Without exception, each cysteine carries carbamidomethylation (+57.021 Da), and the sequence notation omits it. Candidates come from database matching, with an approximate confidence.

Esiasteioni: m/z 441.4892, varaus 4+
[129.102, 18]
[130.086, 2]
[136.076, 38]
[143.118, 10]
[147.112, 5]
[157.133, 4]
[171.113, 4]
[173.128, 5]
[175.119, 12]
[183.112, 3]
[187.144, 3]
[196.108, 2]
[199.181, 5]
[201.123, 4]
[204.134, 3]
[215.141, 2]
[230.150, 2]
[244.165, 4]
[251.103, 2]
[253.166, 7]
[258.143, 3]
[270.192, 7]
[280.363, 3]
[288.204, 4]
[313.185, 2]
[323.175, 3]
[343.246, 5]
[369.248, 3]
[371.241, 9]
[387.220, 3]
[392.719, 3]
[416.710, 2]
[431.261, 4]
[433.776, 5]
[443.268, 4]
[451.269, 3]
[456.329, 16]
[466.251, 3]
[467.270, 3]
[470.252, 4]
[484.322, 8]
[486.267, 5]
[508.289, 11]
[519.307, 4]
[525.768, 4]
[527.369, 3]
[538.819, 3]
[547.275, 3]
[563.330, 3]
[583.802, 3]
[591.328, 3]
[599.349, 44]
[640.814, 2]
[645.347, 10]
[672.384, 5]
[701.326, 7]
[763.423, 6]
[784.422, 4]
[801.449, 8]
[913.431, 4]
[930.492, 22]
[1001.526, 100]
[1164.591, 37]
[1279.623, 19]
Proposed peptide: LRTLDYAERHGYIR
Assignment confidence: 0.99
Next best: -
Modifications: none; Molecular formula: C78H123N25O22; Share of listed intensity explained: 70%; Backbone bonds with an ion: 12 of 13; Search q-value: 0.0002; Source protein: Large ribosomal subunit protein uL2 (RPL2, A0A1D8PF08); Residues: 29-42; Organism: Candida albicans; Observed mass: 1761.928 Da; Order taken from the database: L1-R2
Fragment matches: y8 (1001.526), b5 (599.349), Imm-Y (136.076), y9 (1164.591), y7 (930.492), y10 (1279.623), a4 (456.329), y1 (175.119), y4 (508.289), y5 (645.347), b3 (371.241), b4 (484.322), y6 (801.449), b2-NH3 (253.166), b2 (270.192), int(RTLD) (486.267), a3 (343.246), y2 (288.204), y6-NH3 (784.422), int(TL-CO) (187.144), y3 (451.269), y5++ (323.175), y6-NH3++ (392.719), int(TL) (215.141)

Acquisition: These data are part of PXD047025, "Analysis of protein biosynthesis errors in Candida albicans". Species: Candida albicans. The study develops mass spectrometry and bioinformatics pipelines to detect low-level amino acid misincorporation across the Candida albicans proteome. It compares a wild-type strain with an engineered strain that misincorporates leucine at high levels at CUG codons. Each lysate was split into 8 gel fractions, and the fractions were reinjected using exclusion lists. Experimental condition: strain: T0; genotype: wild type; material: cells; medium: YPD; time: exponential phase (OD 1.0-1.5). The protease here was trypsin. Acquired on Q Exactive.